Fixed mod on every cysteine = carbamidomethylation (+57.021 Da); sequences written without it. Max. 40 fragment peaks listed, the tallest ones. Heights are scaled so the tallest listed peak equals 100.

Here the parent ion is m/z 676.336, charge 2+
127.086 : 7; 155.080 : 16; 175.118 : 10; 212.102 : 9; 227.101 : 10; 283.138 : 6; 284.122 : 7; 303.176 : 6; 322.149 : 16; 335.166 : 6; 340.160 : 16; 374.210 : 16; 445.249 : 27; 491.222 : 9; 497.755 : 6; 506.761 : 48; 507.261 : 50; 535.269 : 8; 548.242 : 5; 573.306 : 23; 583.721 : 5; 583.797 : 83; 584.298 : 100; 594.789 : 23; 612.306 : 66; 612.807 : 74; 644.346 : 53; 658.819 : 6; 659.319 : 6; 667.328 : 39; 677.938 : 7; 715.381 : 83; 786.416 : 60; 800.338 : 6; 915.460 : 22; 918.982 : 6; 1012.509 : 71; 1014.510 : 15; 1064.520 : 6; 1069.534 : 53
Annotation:
ion	m/z
internal-GP-CO	127.086
internal-GP	155.080
y1	175.118
internal-GPG	212.102
internal-PE	227.101
b4	283.138
internal-GPE	284.122
y2	303.176
b5-H2O	322.149
b5	340.160
y3	374.210
y4	445.249
y10-H2O^2+	497.755
y10^2+	506.761
y10^2+ iso1	507.261
y11^2+	535.269
b7-H2O	548.242
y5	573.306
y12^2+	583.797
y12^2+ iso1	584.298
y13^2+	612.306
y13^2+ iso1	612.807
y6	644.346
precursor-H2O^2+	667.328
y7	715.381
y8	786.416
y9	915.460
y10	1012.509
y11	1069.534
Putative peptide: GAGPGPEAAAQAAQR (confidence 99%)
Molecular formula: C55H90N20O20; Calculated mass: 1350.6640 Da

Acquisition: Sample source (organism): Homo sapiens. Method used for fragmentation: HCD.